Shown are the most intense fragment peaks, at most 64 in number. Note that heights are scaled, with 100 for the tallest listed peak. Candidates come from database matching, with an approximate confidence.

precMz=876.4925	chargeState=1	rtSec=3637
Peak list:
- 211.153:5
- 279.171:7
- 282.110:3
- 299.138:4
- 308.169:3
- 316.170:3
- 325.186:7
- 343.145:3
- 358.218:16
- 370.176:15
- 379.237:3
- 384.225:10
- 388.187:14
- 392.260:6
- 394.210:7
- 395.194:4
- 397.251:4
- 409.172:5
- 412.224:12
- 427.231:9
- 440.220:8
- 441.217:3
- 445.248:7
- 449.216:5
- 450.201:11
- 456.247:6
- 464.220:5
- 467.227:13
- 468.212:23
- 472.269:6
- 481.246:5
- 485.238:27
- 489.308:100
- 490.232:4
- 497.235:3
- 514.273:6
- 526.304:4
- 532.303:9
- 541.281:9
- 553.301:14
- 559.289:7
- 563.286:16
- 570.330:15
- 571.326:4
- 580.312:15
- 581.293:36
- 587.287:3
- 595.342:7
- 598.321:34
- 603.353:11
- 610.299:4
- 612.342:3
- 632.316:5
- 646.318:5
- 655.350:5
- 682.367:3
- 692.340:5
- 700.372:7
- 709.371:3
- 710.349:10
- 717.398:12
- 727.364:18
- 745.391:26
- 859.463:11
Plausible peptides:
1. SVSNPLFL 0.98
Chemical formula: C41H65N9O12
Precursor mass error: +11.4 ppm
Share of listed intensity explained: 60%
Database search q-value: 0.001
Observed mass: 875.485 Da
Identified fragments:
y2 +FL	279.171
y3 +L	392.260
y4 +P	489.308
y5 +N	603.353
b4	388.187
b5 +P	485.238
b6 +L	598.321
b7 +F	745.391
b4-H2O	370.176
b5-H2O	467.227
b5-NH3	468.212
b6-H2O	580.312
b6-NH3	581.293
a6	570.330
a7	717.398
precursor-NH3	859.463
int SNP	299.138
int NPL	325.186
int PLF	358.218
int SNPL	412.224
a6 M+1	571.326

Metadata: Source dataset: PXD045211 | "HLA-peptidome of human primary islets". The sample derives from Homo sapiens. Sample details: material: pancreatic islets; clinical group: non-diabetic donor; treatment: none (untreated); extract: HLA class I-bound peptides (W6/32 immunoprecipitation). A protease was not used on the sample before the peptides were measured. Analysis was carried out on timsTOF SCP.